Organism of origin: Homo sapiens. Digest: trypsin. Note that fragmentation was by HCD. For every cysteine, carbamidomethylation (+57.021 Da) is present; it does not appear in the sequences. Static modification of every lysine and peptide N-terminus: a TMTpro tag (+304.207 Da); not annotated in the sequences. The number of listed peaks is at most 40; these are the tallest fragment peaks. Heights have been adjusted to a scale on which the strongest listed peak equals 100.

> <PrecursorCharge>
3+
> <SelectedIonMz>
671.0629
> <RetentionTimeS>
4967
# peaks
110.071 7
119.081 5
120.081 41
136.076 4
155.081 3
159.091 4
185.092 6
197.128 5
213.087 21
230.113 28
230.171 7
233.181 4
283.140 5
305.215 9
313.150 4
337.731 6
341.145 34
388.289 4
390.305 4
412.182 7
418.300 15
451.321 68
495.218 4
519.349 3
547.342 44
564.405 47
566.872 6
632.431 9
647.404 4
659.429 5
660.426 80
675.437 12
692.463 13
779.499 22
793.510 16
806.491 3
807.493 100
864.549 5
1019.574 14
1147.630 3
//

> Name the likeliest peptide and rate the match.
LELFPDQATQLK
Assignment confidence: 0.99

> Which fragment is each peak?
807.493 (b4) | 660.426 (b3) | 451.321 (y1) | 564.405 (y2) | 547.342 (b2) | 120.081 (immonium F) | 341.145 (internal PDQ) | 230.113 (internal TQ) | 779.499 (a4) | 213.087 (internal PD) | 793.510 (y4) | 418.300 (b1) | 1019.574 (b6) | 692.463 (y3) | 675.437 (y3-17) | 305.215 (intact tag) | 632.431 (a3) | 412.182 (internal PDQA) | 185.092 (internal PD-28) | 864.549 (y5) | 390.305 (a1) | 1147.630 (b7) | 519.349 (a2)

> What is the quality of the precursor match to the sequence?
The computed m/z is 671.0622; the error is therefore +1.1 ppm.

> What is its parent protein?
Mediator of RNA polymerase II transcription subunit 14 (MED14, O60244), residues 1322 to 1333.

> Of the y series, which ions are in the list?
y1, y2, y3, y4 and y5.

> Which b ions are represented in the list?
b1, b2, b3, b4, b6 and b7.